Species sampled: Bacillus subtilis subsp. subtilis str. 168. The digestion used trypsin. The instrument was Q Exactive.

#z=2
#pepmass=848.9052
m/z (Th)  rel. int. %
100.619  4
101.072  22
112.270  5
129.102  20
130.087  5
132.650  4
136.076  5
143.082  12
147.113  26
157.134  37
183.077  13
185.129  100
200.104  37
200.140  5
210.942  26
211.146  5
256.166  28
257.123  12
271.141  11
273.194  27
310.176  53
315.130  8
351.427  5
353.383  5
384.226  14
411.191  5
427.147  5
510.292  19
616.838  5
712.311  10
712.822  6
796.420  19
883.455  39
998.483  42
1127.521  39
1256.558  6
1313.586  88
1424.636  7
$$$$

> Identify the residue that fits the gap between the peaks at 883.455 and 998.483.
Spacing 115.028 -> asparagine (N) with deamidation, residue mass 115.027.

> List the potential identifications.
LAAQGEEN[Deamidated]SGTQSIYK (confidence 99%)

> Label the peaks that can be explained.
101.072 → imm Q
129.102 → y1-H2O
130.087 → y1-NH3
136.076 → imm Y
143.082 → int(AA)
147.113 → y1
157.134 → a2
185.129 → b2
200.104 → int(AQ)
256.166 → b3
257.123 → int(AQG)
271.141 → int(AAQ)
310.176 → y2
315.130 → int(QGE)
384.226 → b4
510.292 → y4
796.420 → y7
883.455 → y8
998.483 → y9
1127.521 → y10
1256.558 → y11
1313.586 → y12

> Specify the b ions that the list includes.
b2, b3 and b4.